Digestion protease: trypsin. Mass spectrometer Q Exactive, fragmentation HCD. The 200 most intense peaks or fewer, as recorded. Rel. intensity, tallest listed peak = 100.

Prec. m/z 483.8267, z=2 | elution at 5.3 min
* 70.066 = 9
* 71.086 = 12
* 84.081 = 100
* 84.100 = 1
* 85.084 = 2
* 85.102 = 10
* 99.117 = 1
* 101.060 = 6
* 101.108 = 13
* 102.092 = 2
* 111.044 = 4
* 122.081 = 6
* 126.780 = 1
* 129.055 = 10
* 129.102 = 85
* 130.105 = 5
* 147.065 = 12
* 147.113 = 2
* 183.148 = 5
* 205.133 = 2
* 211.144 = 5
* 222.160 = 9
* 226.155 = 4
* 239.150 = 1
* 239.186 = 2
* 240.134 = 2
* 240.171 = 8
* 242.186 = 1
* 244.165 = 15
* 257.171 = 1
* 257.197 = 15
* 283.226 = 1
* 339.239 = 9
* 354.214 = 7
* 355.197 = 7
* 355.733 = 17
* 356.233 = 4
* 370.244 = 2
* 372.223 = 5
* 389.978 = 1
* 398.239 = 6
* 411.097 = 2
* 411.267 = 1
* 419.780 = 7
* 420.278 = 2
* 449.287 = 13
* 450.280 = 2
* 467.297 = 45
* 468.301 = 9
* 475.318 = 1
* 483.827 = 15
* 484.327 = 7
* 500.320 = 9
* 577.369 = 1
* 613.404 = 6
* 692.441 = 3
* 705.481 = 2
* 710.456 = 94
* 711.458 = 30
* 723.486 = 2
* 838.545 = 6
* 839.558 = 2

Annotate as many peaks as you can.
* 147.11 = y1 +K
* 244.17 = y2 +P
* 372.22 = y3 +Q
* 500.32 = y4 +K
* 613.40 = y5 +L
* 710.46 = y6 +P
* 355.73 = y6 2+
* 838.55 = y7 +K
* 419.78 = y7 2+
* 257.20 = b2 +KK
* 723.49 = b6
* 129.10 = y1-H2O
* 226.16 = y2-H2O
* 354.21 = y3-H2O
* 355.20 = y3-NH3
* 411.27 = y7-NH3 2+
* 239.19 = b2-H2O
* 240.17 = b2-NH3
* 705.48 = b6-H2O
* 101.11 = a1
* 475.32 = precursor-NH3 2+
* 483.83 = precursor 2+
* 339.24 = internal KPL
* 370.24 = internal LKQ
* 467.30 = internal PLKQ
* 70.07 = imm P
* 84.08 = imm K-NH3
* 85.08 = imm K-NH3 isotope
* 130.11 = y1-H2O isotope
* 356.23 = y6 2+ isotope
* 420.28 = y7 2+ isotope
* 468.30 = internal PLKQ isotope
* 484.33 = precursor 2+ isotope
* 711.46 = y6 isotope

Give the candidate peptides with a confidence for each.
KKPLKQPK (99%)

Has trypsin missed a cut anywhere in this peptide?
2 missed, following K1 and K5.

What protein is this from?
Translation machinery-associated protein 7 (TMA7, Q9Y2S6), residues 9 to 16.

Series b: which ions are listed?
b2 and b6.

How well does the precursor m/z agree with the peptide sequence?
The deviation from the calculated m/z of 483.8266 is +0.3 ppm.